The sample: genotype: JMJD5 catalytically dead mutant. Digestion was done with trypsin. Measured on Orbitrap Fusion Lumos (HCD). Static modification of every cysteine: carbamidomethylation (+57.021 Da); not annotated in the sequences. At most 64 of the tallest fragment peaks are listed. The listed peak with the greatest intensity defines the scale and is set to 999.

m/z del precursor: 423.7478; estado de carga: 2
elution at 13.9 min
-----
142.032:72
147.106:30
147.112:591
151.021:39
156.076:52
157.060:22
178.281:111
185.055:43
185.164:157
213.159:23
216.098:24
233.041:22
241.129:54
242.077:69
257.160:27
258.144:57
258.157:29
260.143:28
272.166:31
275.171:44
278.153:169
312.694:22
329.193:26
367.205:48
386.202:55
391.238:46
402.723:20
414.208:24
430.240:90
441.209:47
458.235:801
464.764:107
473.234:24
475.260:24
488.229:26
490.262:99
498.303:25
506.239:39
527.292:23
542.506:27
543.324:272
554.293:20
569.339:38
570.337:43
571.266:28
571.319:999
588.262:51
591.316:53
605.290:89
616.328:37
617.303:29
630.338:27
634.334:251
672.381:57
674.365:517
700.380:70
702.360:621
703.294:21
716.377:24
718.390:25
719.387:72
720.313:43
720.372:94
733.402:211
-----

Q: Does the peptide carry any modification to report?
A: No.

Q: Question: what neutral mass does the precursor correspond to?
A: A neutral mass of 845.481 Da follows from (m/z − 1.00728) × 2.

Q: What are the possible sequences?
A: LVERAMK
P(correct): 0.95

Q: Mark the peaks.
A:
- y1, 147.112
- y2, 278.153
- y5, 634.334
- y6, 733.402
- y6^2, 367.205
- b2, 213.159
- b4, 498.303
- b5, 569.339
- b6, 700.380
- y2-H2O, 260.143
- y5-H2O, 616.328
- y5-NH3, 617.303
- y6-NH3, 716.377
- a2, 185.164
- a6, 672.381
- ERAM internal, 488.229
Probable second peptide in the scan: TRAELMK (2+, m/z 424.74): b2 258.157, b3 329.193, y3 391.238, b4 458.235, b5 571.319, y5 591.316, b6 702.360